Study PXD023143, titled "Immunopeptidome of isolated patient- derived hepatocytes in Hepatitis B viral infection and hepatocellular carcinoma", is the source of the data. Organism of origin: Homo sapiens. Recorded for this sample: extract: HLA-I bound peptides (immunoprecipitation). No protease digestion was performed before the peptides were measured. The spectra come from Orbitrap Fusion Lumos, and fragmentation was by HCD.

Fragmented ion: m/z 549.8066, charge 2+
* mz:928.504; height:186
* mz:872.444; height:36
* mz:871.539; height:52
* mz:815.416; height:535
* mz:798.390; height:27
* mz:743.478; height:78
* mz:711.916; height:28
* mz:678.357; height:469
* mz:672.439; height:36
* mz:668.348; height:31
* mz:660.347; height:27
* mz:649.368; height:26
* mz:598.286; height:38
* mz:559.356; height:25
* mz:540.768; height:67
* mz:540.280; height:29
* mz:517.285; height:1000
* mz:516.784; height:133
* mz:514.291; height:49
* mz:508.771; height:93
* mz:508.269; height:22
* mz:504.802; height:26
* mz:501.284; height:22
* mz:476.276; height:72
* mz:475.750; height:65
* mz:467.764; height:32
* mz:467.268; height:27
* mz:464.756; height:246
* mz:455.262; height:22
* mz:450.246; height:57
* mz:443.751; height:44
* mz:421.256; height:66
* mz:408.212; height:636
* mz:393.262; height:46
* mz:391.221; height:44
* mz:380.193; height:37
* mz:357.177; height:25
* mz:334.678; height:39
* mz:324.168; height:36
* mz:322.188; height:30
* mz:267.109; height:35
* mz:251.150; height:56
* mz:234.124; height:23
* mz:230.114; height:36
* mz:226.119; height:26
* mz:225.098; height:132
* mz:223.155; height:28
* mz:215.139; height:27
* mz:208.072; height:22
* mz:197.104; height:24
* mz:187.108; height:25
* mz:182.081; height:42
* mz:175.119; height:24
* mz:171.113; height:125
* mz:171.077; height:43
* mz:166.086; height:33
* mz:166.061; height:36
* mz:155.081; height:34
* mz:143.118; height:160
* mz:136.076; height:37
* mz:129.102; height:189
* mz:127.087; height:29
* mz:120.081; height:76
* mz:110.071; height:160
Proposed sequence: AVIHEVQRF
P(correct): 90%
Runners-up: AVLHEVQRF, 10%
PTMs: none
Molecular formula: C50H79N15O13
Theoretical neutral mass: 1097.5982 Da
Precursor error: +0.4 ppm
Bond coverage: 7 of 8
Neutral mass: 1097.599 Da
Identified fragments for the first candidate:
408.212  y6 2+
815.416  y6
678.357  y5
464.756  y7 2+
928.504  y7
110.071  imm H
143.118  a2
171.113  b2
120.081  imm F
421.256  b4
450.246  y3
251.150  internal-IH
514.291  y8 2+
393.262  a4
380.193  internal-IHE
267.109  internal-HE
166.086  y1
322.188  y2
223.155  internal-IH-CO
467.268  b8 2+
660.347  y5-H2O
798.390  y6-NH3
649.368  b6
357.177  internal-EVQ